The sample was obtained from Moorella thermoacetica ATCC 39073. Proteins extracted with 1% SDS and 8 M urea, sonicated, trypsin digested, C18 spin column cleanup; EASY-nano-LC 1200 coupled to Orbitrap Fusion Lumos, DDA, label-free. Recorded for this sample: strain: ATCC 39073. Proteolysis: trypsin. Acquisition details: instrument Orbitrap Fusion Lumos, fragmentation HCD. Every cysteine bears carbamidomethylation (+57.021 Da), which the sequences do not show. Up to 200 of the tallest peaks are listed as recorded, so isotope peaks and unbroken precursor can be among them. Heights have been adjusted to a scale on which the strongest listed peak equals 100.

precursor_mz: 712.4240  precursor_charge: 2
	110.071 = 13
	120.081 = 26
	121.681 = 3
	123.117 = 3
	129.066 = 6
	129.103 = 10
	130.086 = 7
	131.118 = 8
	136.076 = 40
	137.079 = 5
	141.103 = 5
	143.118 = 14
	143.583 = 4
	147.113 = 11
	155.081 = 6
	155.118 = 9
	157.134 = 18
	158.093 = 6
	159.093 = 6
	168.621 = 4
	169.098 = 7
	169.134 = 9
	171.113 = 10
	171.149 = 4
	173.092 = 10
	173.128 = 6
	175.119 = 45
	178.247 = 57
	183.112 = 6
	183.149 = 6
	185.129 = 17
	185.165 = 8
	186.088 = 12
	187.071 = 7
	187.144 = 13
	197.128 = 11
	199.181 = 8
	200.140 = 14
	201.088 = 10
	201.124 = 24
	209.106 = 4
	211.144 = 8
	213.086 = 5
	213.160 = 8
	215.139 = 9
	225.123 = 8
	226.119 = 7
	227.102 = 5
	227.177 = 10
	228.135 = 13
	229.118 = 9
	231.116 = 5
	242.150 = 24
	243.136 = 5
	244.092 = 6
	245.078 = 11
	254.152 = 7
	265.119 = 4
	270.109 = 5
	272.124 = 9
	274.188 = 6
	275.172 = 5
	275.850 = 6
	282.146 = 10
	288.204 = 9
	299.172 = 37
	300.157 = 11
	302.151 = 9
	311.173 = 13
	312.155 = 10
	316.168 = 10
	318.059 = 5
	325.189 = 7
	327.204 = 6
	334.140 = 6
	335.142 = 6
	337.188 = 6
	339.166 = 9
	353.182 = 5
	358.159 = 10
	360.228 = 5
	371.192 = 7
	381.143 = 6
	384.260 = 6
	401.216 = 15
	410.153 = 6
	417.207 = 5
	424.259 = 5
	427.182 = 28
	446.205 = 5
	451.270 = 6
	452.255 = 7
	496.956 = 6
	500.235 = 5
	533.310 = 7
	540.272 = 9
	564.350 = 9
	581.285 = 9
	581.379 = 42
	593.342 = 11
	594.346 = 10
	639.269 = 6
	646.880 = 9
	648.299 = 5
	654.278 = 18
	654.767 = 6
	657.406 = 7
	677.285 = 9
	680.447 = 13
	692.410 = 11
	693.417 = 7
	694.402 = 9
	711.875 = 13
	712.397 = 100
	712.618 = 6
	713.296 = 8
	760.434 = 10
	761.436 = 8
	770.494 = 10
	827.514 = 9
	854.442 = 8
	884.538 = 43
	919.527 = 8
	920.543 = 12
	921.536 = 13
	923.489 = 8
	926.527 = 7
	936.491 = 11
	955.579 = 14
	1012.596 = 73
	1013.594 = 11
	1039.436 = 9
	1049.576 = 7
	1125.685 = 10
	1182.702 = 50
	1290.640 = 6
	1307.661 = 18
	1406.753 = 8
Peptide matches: {"IQGIGAGFVPPVLR": "confident, 99%"}
Modifications: none
Molecular formula: C67H110N18O16
Error: -0.9 ppm
Intensity explained: 29%
Backbone bonds with an ion: 10 of 13
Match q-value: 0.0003
Precursor neutral mass: 1422.833 Da
Interpreted peaks: 120.081 [imm F], 158.093 [y1-NH3], 175.119 [y1], 186.088 [int. GAG], 225.123 [b2-NH3], 228.135 [int. GIG], 242.150 [b2], 282.146 [b3-NH3], 288.204 [y2], 299.172 [b3], 451.270 [b5-H2O], 452.255 [b5-NH3], 564.350 [y5-NH3], 581.379 [y5], 680.447 [y6], 827.514 [y7], 884.538 [y8], 955.579 [y9], 1012.596 [y10], 1013.594 [y10 13C], 1125.685 [y11], 1182.702 [y12]